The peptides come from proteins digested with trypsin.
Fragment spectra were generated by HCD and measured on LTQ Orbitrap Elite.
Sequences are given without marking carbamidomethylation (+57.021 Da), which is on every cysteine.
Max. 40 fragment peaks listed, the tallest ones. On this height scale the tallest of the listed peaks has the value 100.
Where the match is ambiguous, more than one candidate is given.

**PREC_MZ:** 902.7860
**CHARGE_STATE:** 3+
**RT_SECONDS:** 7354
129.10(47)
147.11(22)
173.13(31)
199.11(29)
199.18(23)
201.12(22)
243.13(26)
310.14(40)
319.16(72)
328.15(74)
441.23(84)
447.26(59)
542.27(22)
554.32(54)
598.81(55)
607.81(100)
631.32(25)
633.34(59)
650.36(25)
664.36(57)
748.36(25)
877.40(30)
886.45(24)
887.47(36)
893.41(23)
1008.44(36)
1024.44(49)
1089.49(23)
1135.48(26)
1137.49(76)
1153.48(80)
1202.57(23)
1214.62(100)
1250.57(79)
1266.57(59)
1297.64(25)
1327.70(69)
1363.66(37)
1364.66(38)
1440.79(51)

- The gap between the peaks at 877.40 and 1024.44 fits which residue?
  The residue matching the gap of 147.04 is methionine (M) with oxidation, residue mass 147.04.

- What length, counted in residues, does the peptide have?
  Residue count: 23.

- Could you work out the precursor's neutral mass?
  First m/z − 1.00728, then × 3: 2705.336 Da.

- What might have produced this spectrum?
  #1 ISQLTRMGPTELLIEM(ox)EDWKGDK: 99%

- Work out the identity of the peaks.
  b11(2+) 607.81; b11 1214.62; internal PTEL 441.23; y9 1153.48; internal PTE 328.15; y3 319.16; b12 1327.70; y5 633.34; y4 447.26; y10 1266.57; b12(2+) 664.36; b11-H2O(2+) 598.81; internal PTELL 554.32; b13 1440.79; y8 1024.44; y1-H2O 129.10; internal PTE-H2O 310.14; b8 887.47; a2 173.13; y7 877.40; internal PT 199.11; y9-H2O 1135.48; internal EL 243.13; y6 748.36; y9-CH4SO 1089.49; y10-CH4SO 1202.57; y1 147.11; b2 201.12

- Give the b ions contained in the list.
  b2, b8, b11, b12 and b13.

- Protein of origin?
  Fibrinogen beta chain (FGB, P02675), residues 329 to 351.

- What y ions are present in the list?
  y1, y3, y4, y5, y6, y7, y8, y9 and y10.